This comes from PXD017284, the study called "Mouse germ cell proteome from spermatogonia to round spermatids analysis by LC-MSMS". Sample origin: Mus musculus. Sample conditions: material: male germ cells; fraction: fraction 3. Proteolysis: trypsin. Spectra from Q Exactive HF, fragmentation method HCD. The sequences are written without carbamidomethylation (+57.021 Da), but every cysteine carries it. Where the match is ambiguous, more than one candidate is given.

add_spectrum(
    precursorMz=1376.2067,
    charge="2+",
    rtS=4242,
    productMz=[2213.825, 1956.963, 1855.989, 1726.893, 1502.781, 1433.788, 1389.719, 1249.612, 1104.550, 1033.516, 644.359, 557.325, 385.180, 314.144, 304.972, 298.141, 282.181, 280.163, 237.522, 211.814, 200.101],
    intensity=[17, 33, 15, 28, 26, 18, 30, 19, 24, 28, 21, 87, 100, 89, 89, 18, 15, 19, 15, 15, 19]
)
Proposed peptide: NAQAPLSLTESHLATLASSSQSPEAIK (confidence 0.90)
Mods: none
Precursor mass error: -3.6 ppm
Residues whose order the peaks leave open: N1-Q3, P5-L8, T9-E10, S11-H12, A14-L16, S18-Q21, P23-K27
Fragment annotation:
* 385.180 = b4
* 314.144 = b3
* 557.325 = y5
* 1956.963 = y19
* 1389.719 = y14
* 1033.516 = y10
* 1726.893 = y17
* 1502.781 = y15
* 1104.550 = y11
* 644.359 = y6
* 200.101 = internal-AQ
* 1249.612 = b12
* 298.141 = internal-PEA
* 282.181 = internal-APL